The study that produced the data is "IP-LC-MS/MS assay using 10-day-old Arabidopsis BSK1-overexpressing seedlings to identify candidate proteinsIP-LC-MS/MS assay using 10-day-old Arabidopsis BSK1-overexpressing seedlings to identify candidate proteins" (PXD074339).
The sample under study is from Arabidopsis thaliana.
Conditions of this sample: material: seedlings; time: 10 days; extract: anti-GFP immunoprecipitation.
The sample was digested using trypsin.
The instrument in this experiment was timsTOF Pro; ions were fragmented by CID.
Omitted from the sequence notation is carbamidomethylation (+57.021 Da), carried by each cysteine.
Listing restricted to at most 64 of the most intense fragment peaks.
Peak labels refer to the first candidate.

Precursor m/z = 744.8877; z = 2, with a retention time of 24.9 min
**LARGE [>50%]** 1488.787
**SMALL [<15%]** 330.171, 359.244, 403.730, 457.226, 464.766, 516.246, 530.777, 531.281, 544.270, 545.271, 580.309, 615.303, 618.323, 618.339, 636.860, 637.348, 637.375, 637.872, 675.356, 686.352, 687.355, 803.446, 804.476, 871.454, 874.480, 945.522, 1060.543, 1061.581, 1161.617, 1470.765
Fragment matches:
mz,ion
330.17,b3
359.24,y3
530.78,y11^2
531.28,y5
544.27,b5
580.31,y12^2
615.30,b6
618.32,y6
636.86,y13^2
675.36,y7
686.35,b7
803.45,y8
871.45,b9
874.48,y9
945.52,y10
1060.54,y11
1488.79,parent
Leading candidate: SELVDAAKGSGDAIR
Chance of being right: 99%
Competing matches: none close
Calculated monoisotopic mass: 1487.7580 Da
Precursor error: +1.9 ppm
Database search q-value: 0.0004